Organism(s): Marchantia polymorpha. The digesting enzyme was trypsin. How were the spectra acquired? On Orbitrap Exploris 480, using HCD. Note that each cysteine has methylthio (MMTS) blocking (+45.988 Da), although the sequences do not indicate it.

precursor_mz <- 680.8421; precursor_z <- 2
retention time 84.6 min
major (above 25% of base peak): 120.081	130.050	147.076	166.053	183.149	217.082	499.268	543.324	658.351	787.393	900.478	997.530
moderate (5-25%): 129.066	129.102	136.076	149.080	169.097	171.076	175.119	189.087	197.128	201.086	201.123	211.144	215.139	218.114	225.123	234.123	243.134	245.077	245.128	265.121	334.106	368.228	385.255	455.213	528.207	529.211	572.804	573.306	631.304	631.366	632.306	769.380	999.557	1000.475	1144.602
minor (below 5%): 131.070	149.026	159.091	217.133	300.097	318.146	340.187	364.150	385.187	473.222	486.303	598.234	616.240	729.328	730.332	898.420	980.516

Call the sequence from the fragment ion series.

With m/z 680.8421 and charge 2+, the precursor has a neutral mass of 1359.670 Da.

For the y series, read from the C-terminus and start from water plus a proton (19.018):
y1 175.119: +156.101 = R
y3 385.255: +210.136 = a gap that fits L/I + P (order open)
y4 486.303: +101.048 = T
y5 543.324: +57.021 = G
y6 658.351: +115.027 = D
y7 787.393: +129.042 = E
y8 900.478: +113.085 = L/I
y9 997.530: +97.052 = P
y10 1144.602: +147.072 = F
The whole peptide (MH+) lies 216.07 above the last y ion, matching a gap that fits D + T, or E + S (order open)

b ladder as read from the N-terminus, with a proton (1.007) as the base:
b2 217.082: +216.075 = a gap that fits D + T, or E + S (order open)
b3 364.150: +147.068 = F

These steps get as far as [216.075]FPLEDGT[210.136]R, leaving the gaps open. I and L are not distinguished.

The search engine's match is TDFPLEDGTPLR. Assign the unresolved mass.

216.075: TD, 216.075 by calculation
210.136: PL, 210.137 by calculation
The whole peptide comes to 1359.667 Da, against 1359.670 measured.

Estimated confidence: 0.99
Annotation: imm(F) (120.081) | y1+ (175.119) | internal PL-CO (183.149) | a2+ (189.087) | internal PL (211.144) | internal LE-CO (215.139) | b2+ (217.082) | internal FP-CO (217.133) | internal LE-H2O (225.123) | internal LE (243.134) | internal ED (245.077) | internal FP (245.128) | internal PLE (340.187) | b3+ (364.150) | y3-NH3+ (368.228) | y3+ (385.255) | internal PLED (455.213) | y4+ (486.303) | y9++ (499.268) | y5+ (543.324) | y10++ (572.804) | y10++ isotope (573.306) | y6+ (658.351) | y7-H2O+ (769.380) | y7+ (787.393) | y8+ (900.478) | y9+ (997.530) | y10+ (1144.602)